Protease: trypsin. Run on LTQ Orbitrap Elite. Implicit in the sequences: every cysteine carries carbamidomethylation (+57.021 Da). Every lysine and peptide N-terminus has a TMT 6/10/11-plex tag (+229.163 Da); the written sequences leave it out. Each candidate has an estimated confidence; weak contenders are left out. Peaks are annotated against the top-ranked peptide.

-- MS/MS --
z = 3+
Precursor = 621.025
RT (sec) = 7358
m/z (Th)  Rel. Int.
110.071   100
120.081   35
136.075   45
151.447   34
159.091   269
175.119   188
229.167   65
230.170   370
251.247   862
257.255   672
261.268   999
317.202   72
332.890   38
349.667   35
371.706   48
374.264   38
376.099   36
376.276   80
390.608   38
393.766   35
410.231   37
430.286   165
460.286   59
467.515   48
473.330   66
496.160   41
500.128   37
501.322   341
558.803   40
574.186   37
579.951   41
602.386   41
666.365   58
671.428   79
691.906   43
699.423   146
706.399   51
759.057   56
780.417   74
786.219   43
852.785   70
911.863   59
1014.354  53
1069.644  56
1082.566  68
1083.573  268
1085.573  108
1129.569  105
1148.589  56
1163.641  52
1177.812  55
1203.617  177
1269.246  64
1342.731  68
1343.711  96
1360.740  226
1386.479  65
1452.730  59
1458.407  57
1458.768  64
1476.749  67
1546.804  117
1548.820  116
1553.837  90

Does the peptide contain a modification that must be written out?
No, none.

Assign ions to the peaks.
y1 (175.12) | y9 (1360.74) | b1 (317.20) | b2 (430.29) | b3 (501.32) | b5 (699.42) | b8 (1129.57) | y3-NH3 (602.39) | y9-H2O (1342.73) | y9-NH3 (1343.71) | a3 (473.33) | a5 (671.43) | immonium W (159.09) | cleaved tag (230.17)

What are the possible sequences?
SLAPTWEDLSKR (confidence 0.99)

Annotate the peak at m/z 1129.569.
Ion: b8. m/z: 1129.569. Corresponds to the first 8 residues (SLAPTWED), charge 1+.

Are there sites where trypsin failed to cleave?
After K11; 1 in total.